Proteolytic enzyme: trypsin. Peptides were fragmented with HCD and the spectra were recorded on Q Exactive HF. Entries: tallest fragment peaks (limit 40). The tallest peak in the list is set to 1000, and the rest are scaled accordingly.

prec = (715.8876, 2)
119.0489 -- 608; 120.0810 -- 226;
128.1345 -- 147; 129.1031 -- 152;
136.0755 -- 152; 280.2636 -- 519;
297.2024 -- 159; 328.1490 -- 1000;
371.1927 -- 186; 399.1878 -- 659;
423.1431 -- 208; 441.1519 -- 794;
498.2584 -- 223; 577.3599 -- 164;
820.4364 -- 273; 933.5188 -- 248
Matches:
1. (fo)-ALDAVIASVTDSLK | tentative
Ions assigned: 820.44 y8+, 933.52 y9+, 328.15 b3+, 399.19 b4+, 498.26 b5+, 129.10 y1-H2O+, 371.19 a4+